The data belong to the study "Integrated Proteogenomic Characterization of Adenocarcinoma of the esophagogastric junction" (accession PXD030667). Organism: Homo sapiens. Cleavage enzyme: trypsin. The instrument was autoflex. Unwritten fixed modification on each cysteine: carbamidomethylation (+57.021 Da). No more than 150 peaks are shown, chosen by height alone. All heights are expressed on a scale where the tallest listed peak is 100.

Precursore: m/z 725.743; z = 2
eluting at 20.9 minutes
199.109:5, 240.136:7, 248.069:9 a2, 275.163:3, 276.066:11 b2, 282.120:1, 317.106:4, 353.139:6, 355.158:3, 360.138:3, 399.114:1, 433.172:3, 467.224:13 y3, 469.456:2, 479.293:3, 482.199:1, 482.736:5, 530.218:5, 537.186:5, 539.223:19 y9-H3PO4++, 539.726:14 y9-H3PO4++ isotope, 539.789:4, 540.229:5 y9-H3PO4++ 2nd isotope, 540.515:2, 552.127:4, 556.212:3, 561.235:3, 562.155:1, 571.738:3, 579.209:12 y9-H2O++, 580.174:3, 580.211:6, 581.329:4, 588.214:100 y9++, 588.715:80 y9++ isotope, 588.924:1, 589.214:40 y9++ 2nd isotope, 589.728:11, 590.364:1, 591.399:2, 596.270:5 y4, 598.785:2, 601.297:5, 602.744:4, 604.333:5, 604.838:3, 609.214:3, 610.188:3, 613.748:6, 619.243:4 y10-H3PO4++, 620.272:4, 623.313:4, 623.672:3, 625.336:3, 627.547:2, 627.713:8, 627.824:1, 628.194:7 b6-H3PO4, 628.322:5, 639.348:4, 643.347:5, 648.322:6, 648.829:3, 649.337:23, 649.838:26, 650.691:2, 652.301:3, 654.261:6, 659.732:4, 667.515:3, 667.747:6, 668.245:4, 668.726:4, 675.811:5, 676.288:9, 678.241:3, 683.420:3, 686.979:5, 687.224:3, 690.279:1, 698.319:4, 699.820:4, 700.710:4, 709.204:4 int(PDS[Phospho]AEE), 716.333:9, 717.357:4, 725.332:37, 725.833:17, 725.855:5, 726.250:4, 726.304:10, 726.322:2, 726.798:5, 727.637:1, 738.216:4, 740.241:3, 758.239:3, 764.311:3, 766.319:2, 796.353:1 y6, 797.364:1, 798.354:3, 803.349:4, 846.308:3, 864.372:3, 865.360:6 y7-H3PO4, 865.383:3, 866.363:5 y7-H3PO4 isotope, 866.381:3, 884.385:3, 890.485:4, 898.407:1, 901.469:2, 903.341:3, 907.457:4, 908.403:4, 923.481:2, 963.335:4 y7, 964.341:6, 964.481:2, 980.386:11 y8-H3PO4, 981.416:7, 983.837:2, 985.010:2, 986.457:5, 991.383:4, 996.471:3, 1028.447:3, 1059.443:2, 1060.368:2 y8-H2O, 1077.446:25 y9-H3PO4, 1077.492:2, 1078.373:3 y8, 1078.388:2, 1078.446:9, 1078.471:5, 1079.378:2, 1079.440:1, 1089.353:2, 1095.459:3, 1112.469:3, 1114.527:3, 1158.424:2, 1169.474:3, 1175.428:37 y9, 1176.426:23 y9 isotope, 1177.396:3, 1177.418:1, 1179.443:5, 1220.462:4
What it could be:
#1 DCPDS[Phospho]AEEYER (99%)
Formula: C54H80N15O28PS
Share of listed intensity explained: 45%
Backbone bonds with an ion: 6 of 10
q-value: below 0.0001
Organism: Homo sapiens